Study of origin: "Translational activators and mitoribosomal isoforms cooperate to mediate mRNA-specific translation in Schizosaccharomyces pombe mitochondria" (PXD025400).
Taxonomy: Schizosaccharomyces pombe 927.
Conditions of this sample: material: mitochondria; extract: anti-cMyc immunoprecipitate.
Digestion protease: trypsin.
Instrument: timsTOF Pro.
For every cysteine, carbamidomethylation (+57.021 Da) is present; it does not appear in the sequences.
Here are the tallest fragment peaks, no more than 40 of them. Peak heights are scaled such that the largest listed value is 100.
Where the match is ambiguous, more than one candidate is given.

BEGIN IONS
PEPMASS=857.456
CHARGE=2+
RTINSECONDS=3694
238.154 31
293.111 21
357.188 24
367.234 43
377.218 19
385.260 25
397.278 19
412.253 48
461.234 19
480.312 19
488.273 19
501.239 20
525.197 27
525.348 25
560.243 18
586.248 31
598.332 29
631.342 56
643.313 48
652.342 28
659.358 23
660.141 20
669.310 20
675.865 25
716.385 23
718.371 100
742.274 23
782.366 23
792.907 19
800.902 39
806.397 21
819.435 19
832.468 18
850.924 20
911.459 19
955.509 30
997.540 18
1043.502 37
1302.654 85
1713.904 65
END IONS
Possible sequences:
1) LQGIIEDNISPSTAQK | strong, 90%
Mods: none
Explained intensity: 41%
Cleavages seen: 5 of 15
From protein: Threonine dehydratase, mitochondrial (SPBC1677.03c, O94634)
Measured neutral mass: 1712.897 Da
Order not fixed by the main ion series: Q2-I4, E6-I9, P11-K16
Assigned peaks:
mz,ion
631.342,y6
718.371,y7
1302.654,y12
800.902,y15^2+
412.253,b4
525.348,b5
1043.502,y10-NH3
643.313,y12-NH3^2+
1713.904,precursor